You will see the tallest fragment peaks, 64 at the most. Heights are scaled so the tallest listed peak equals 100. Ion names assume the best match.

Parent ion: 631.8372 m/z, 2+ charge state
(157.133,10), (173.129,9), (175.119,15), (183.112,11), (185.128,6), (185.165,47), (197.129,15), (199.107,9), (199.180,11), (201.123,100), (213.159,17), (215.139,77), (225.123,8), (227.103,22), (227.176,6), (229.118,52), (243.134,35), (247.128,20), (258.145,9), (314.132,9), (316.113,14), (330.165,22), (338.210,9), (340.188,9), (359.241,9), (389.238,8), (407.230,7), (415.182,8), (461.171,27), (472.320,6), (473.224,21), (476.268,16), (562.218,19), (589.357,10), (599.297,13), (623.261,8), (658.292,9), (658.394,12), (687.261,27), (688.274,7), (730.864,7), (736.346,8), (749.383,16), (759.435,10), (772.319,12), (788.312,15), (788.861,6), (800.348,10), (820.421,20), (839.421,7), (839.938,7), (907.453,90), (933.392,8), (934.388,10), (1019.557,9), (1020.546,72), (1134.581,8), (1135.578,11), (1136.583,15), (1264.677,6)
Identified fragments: 389.238 = y(3) +LEK; 476.268 = y(4) +S; 589.357 = y(5) +L; 749.383 = y(6) +C[Carbamidomethyl]; 820.421 = y(7) +A; 907.453 = y(8) +S; 1020.546 = y(9) +I; 243.134 = b(2) +EI; 258.145 = y(2)-H2O; 225.123 = b(2)-H2O; 338.210 = b(3)-H2O; 215.139 = a(2); 330.165 = internal SLE
Suggested sequence: EIISAC[Carbamidomethyl]LSLEK
Certainty: high, 99%
Intensity explained: 36% | Bond coverage: 7 of 10 | Organism: Aquifex aeolicus | Measured neutral mass: 1261.660 Da
Apparently also in the isolation window: VLAEDVKDPYTGEIIAR [z=3] - 175.119 = y(1); 213.159 = b(2); 359.241 = y(3); 472.320 = y(4); 759.435 = y(7); 1134.581 = y(10)

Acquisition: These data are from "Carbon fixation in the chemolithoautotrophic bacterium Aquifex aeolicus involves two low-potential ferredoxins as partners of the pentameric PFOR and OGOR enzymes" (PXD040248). Species sampled: Aquifex aeolicus. Sample conditions: strain: VF5; material: cells; medium: SME mineral medium with H2/CO2 and thiosulfate; time: late exponential phase; extract: soluble fraction. The digesting enzyme was trypsin. MS/MS on Q Exactive, fragmentation by HCD.